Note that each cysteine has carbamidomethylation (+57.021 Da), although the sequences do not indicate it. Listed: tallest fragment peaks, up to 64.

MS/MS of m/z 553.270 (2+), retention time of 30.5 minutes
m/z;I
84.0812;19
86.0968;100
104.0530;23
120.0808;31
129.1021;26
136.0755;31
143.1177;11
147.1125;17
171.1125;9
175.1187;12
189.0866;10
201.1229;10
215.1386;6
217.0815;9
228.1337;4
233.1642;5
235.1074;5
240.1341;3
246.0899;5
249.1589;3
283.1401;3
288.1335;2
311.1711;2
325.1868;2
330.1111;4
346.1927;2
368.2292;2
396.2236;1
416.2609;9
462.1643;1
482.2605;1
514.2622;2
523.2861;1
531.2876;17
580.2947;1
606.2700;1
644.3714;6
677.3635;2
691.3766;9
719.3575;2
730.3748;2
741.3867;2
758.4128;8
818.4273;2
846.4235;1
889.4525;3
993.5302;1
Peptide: DTMNIN[Deamidated]GLAR
Confidence: 99%
Chemical formula: C44H76N14O17S
Calculated monoisotopic mass: 1104.5234 Da
Matched intensity: 55%
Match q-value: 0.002
Precursor neutral mass: 1104.525 Da
Peak annotations:
175.1187	y1
416.2609	y4
531.2876	y5
644.3714	y6
758.4128	y7
889.4525	y8
217.0815	b2
462.1643	b4
514.2622	y5-NH3
741.3867	y7-NH3
330.1111	b3-H2O
189.0866	a2
143.1177	GL-CO internal
171.1125	GL internal
228.1337	NI internal
246.0899	MN internal
86.0968	Imm-L/I
104.0530	Imm-M

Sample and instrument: For digestion, trypsin was used. Data were collected on Q Exactive HF.